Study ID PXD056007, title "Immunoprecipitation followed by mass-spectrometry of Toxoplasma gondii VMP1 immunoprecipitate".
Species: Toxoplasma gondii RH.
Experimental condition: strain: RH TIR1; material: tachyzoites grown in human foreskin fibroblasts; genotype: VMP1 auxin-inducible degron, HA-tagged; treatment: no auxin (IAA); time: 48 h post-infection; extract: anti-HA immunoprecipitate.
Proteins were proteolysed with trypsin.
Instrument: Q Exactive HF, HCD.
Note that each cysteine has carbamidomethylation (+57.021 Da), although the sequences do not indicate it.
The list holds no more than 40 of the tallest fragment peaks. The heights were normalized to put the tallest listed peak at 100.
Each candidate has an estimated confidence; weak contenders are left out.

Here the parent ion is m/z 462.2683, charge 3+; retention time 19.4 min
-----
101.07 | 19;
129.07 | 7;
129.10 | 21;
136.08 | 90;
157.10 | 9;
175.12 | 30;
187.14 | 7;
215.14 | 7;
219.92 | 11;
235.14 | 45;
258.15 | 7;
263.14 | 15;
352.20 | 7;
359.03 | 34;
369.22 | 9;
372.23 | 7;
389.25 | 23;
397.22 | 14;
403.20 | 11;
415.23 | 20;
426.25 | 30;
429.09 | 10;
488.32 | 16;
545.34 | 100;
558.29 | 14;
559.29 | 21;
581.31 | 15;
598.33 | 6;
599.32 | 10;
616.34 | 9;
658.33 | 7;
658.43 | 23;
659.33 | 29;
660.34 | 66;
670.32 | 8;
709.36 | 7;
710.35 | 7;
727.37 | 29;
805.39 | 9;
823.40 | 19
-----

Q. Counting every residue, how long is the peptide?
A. Length: 13 residues.

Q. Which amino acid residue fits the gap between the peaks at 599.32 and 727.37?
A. The distance between the peaks is 128.05, which fits the residue mass of glutamine (Q), 128.06.

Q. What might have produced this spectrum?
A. KGQTPSQIGVTLR [very strong]

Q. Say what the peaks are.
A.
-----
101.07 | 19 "imm Q";
129.07 | 7 "n/a";
129.10 | 21 "n/a";
136.08 | 90 "n/a";
157.10 | 9 "n/a";
175.12 | 30 "y1+";
187.14 | 7 "n/a";
215.14 | 7 "n/a";
219.92 | 11 "n/a";
235.14 | 45 "n/a";
258.15 | 7 "int GVT";
263.14 | 15 "n/a";
352.20 | 7 "n/a";
359.03 | 34 "n/a";
369.22 | 9 "n/a";
372.23 | 7 "y3-NH3+";
389.25 | 23 "y3+";
397.22 | 14 "b4-H2O+";
403.20 | 11 "n/a";
415.23 | 20 "b4+";
426.25 | 30 "n/a";
429.09 | 10 "n/a";
488.32 | 16 "y4+";
545.34 | 100 "y5+";
558.29 | 14 "n/a";
559.29 | 21 "n/a";
581.31 | 15 "b6-H2O+";
598.33 | 6 "n/a";
599.32 | 10 "b6+";
616.34 | 9 "n/a";
658.33 | 7 "n/a";
658.43 | 23 "n/a";
659.33 | 29 "n/a";
660.34 | 66 "n/a";
670.32 | 8 "n/a";
709.36 | 7 "b7-H2O+";
710.35 | 7 "b7-NH3+";
727.37 | 29 "b7+";
805.39 | 9 "n/a";
823.40 | 19 "n/a"
-----

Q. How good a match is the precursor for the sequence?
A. By calculation the m/z is 462.2684, which means an error of -0.2 ppm.

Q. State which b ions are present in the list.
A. b4, b6 and b7.